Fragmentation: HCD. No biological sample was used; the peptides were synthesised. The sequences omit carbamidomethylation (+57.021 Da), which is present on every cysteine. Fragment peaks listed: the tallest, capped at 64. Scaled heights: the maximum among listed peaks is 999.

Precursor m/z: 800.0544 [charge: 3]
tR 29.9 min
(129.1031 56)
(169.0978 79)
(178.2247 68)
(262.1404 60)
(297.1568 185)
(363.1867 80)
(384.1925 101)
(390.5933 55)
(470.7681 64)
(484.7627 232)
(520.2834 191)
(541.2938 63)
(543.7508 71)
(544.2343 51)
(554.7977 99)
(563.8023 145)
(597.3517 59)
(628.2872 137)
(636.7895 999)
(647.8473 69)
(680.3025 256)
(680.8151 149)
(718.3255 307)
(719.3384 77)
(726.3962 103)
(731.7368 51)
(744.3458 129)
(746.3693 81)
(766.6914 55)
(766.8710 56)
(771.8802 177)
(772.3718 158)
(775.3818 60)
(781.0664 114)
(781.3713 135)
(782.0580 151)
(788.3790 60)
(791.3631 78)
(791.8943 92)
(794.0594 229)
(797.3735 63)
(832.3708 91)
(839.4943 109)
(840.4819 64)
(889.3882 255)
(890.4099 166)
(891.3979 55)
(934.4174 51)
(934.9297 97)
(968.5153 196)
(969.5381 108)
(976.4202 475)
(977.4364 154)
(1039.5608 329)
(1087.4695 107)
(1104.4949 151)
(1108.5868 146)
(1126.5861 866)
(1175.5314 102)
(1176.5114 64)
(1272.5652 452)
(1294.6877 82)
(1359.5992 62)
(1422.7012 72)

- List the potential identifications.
  NGLRGVELEASPAQSGNPEETDK
Estimated probability: 0.99
Runners-up: none

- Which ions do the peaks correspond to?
  262.14 -> y2+; 363.19 -> y3+; 718.33 -> y6+; 832.37 -> y7+; 889.39 -> y8+; 976.42 -> y9+; 1104.49 -> y10+; 1175.53 -> y11+; 1272.57 -> y12+; 636.79 -> y12++; 1359.60 -> y13+; 680.30 -> y13++; 597.35 -> b6+; 726.40 -> b7+; 968.52 -> b9+; 484.76 -> b9++; 1039.56 -> b10+; 520.28 -> b10++; 1126.59 -> b11+; 563.80 -> b11++; 1294.69 -> b13+; 647.85 -> b13++; 129.10 -> y1-H2O+; 1087.47 -> y10-NH3+; 544.23 -> y10-NH3++; 628.29 -> y12-NH3++; 1108.59 -> b11-H2O+; 554.80 -> b11-H2O++; 746.37 -> b15-H2O++; 775.38 -> b16-NH3++; 794.06 -> parent-H2O+++; 169.10 -> PA internal; 297.16 -> PAQ internal

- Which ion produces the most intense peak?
  Ion: y12++. m/z: 636.7895. Corresponds to the last 12 residues (PAQSGNPEETDK), charge 2+.

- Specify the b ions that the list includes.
  b6, b7, b9, b10, b11 and b13.

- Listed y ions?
  y2, y3, y6, y7, y8, y9, y10, y11, y12 and y13.

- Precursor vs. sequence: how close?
  Calc. m/z 800.0542, error +0.2 ppm.